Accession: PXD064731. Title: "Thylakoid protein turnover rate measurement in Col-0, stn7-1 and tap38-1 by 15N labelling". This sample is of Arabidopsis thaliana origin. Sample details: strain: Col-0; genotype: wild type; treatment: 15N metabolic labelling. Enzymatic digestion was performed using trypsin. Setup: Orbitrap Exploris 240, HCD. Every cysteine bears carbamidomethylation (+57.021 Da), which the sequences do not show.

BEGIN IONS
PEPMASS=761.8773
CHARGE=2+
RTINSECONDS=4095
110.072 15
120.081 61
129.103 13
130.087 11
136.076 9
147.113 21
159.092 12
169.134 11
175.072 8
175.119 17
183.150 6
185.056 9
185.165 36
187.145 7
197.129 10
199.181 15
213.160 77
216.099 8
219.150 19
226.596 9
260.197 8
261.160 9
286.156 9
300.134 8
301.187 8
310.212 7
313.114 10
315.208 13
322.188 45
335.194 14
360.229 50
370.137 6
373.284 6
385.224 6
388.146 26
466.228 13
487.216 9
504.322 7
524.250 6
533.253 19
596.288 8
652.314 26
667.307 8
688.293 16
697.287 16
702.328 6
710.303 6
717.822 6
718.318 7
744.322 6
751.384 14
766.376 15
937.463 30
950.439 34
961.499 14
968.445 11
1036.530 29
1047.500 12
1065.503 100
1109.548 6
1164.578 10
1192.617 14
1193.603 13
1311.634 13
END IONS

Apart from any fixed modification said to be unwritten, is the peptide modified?
The answer is no.

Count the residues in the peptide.
13 residues long.

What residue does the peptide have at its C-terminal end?
K, that is, lysine.

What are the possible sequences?
DSQGVVWVWMSTK
P(correct): 0.99
Close rivals: none found

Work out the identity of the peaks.
y1-H2O (129.10), y1-NH3 (130.09), y1 (147.11), immonium W (159.09), a2 (175.07), b2-H2O (185.06), b3-H2O (313.11), y3 (335.19), b4-H2O (370.14), int. VVW (385.22), b4 (388.15), b5 (487.22), y5 (652.31), y6 (751.38), y7 (937.46), y8 (1036.53), y10 (1192.62)

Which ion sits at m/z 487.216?
m/z 487.216 corresponds to b5, i.e. the first 5 residues (DSQGV), charge 1+.

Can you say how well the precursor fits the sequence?
The theoretical m/z is 761.8716, which gives an error of +7.5 ppm.

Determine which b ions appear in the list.
b4 and b5.

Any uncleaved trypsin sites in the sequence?
Missed cleavages: none.